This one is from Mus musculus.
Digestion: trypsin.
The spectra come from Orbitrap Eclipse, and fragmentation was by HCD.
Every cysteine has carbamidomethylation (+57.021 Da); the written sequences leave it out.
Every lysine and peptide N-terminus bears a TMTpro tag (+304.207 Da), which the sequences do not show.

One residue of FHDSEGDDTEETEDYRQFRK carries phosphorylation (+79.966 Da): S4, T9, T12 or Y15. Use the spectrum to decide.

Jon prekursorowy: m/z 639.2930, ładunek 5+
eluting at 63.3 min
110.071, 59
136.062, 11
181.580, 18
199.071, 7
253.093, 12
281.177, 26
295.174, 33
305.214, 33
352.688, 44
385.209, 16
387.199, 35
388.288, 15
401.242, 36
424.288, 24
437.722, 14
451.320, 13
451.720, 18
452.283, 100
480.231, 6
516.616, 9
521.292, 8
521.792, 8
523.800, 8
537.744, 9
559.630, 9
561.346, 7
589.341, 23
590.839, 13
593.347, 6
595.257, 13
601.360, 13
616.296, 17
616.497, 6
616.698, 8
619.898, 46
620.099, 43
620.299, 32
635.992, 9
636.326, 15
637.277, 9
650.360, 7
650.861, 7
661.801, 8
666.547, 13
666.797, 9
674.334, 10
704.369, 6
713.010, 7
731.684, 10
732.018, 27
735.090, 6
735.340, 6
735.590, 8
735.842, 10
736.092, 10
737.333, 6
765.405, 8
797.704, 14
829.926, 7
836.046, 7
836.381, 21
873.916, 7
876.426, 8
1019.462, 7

There is a fit between y12+++ at 635.992, y13+++ at 674.334 and y15+++ at 731.684 and S4, and none between y12+++ at 635.992, y13+++ at 674.334 and y15+++ at 731.684 and T9. Checked against y12+++ at 635.992, y13+++ at 674.334 and y15+++ at 731.684: S4 fits, no fit for T12. The site that agrees with y6+++ at 401.242, y6++ at 601.360 and y13+++ at 674.334 is S4 and not Y15. Answer: S4 (FHDS(ph)EGDDTEETEDYRQFRK).

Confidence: 0.99
Peak identities:
b1: 452.283
Imm-H: 110.071
b3++: 352.688
y6+++: 401.242
b4-H3PO4++: 387.199
intact tag: 305.214
b2++: 295.174
a1: 424.288
b2: 589.341
b5-H3PO4++: 451.720
y12+++ isotope: 636.326
y6++: 601.360
b8-H3PO4++: 595.257
y1: 451.320
int HD: 253.093
y13+++: 674.334
y15+++: 731.684
y12+++: 635.992
b7-H3PO4++: 537.744
y9-NH3++: 765.405
y7-NH3++ isotope: 650.861
a2: 561.346
y10-NH3++: 829.926
y7-NH3++: 650.360
b6-H3PO4++: 480.231
b3: 704.369